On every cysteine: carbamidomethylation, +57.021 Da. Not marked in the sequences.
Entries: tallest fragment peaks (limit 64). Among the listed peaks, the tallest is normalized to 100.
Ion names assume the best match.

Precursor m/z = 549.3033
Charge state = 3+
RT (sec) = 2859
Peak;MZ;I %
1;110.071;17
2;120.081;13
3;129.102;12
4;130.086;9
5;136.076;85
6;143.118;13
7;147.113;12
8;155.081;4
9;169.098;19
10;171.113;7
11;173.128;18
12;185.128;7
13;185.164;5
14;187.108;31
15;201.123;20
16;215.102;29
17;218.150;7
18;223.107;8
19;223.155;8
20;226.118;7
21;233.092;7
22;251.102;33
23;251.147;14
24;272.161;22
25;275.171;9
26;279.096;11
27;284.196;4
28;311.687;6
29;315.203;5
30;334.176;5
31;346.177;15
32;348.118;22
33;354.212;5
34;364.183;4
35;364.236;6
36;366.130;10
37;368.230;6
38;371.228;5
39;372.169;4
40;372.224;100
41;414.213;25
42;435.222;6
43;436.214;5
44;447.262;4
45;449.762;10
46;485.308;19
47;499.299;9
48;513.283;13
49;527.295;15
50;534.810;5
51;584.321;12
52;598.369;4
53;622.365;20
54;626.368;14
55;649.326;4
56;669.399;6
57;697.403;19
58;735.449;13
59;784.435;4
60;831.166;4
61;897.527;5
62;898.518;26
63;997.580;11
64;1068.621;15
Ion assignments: [(147.113, "y1"), (218.150, "y2"), (275.171, "y3"), (372.224, "y4"), (485.308, "y5"), (622.365, "y6"), (311.687, "y6^2+"), (735.449, "y7"), (368.230, "y7^2+"), (898.518, "y8"), (449.762, "y8^2+"), (997.580, "y9"), (499.299, "y9^2+"), (1068.621, "y10"), (534.810, "y10^2+"), (215.102, "b2"), (649.326, "b6"), (129.102, "y1-H2O"), (130.086, "y1-NH3"), (201.123, "y2-NH3"), (354.212, "y4-H2O"), (626.368, "y12-NH3^2+"), (187.108, "a2"), (143.118, "internal-AV-CO"), (155.081, "internal-PG"), (171.113, "internal-AV"), (185.128, "internal-LA"), (223.107, "internal-YS-CO"), (226.118, "internal-PGA"), (233.092, "internal-YS-H2O"), (251.102, "internal-YS"), (272.161, "internal-SLA"), (279.096, "internal-DY"), (284.196, "internal-LAV"), (334.176, "internal-AVY"), (348.118, "internal-DYS-H2O"), (364.236, "internal-IHI"), (366.130, "internal-DYS"), (371.228, "internal-SLAV"), (414.213, "internal-YIH"), (435.222, "internal-YSLA"), (447.262, "internal-LAVY"), (513.283, "internal-VYIH"), (527.295, "internal-YIHI"), (110.071, "H immonium"), (136.076, "Y immonium")]
Peptide: VDYSLAVYIHIPGAK
How sure: 99%
PTMs: none; Calculated mass: 1644.8875 Da; Precursor mass error: +0.3 ppm; Matched intensity: 82%; Measured neutral mass: 1644.888 Da; Order not shown by the fragments: V1-D2, Y3-L5

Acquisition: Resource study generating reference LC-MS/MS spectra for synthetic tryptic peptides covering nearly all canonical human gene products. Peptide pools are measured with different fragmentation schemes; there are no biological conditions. Sample details: run type: standard. Fragment ions were generated by HCD. No biological sample was used; the peptides were synthesised.